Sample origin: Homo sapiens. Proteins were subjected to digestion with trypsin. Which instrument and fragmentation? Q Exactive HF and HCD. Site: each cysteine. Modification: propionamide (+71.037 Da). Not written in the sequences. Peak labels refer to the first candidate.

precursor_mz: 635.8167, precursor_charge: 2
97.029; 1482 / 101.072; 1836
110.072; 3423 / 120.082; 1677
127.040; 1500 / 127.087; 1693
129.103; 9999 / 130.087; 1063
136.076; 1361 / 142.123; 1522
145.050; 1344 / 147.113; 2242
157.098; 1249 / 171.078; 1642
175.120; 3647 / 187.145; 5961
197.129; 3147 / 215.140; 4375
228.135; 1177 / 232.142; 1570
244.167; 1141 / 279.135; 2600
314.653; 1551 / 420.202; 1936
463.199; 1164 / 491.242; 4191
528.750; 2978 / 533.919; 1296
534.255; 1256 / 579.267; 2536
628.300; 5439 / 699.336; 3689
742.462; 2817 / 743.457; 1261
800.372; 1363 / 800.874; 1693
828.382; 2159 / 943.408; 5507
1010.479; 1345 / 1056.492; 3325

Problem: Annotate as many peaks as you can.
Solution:
- 175.120: y1
- 420.202: y3
- 491.242: y4
- 628.300: y5
- 314.653: y5^2
- 699.336: y6
- 828.382: y7
- 943.408: y8
- 1056.492: y9
- 528.750: y9^2
- 579.267: y10^2
- 215.140: b2
- 463.199: y8-H2O^2
- 197.129: b2-H2O
- 187.145: a2
- 110.072: immonium H

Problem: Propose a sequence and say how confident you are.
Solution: LTLS[Formyl]EAHAACR
Probability correct: 0.90